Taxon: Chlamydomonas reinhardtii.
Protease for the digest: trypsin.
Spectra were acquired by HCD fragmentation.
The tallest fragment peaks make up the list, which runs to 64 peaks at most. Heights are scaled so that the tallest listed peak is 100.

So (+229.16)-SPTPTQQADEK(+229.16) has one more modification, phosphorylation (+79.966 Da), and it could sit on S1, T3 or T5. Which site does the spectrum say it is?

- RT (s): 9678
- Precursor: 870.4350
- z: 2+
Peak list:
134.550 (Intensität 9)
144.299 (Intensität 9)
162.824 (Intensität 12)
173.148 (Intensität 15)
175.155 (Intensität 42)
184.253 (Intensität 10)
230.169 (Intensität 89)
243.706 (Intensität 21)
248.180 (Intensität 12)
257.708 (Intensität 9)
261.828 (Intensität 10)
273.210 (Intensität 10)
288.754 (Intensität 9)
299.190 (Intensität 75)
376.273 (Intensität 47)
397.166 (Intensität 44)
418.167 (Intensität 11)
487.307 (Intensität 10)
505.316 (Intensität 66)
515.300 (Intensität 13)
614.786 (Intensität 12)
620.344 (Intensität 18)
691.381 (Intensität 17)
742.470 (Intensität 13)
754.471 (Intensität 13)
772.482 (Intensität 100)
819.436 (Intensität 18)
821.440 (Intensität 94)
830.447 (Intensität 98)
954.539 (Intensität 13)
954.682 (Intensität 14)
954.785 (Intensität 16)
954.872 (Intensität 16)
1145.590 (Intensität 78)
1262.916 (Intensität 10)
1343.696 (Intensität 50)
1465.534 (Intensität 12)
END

The peptide is (+229.16)-S(+79.97)PTPTQQADEK(+229.16), with the modification on S1. b1 at 397.166 and y10 at 1343.696 can be explained by S1 but not by T3. It is S1, and not T5, that fits b1 at 397.166, y8 at 1145.590 and y10 at 1343.696.

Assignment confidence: 99%
Interpreted peaks:
  376.27 y1
  505.32 y2
  620.34 y3
  691.38 y4
  819.44 y5
  1145.59 y8
  1343.70 y10
  397.17 b1
  487.31 y2-18
  821.44 prec-98^2+
  230.17 tag ion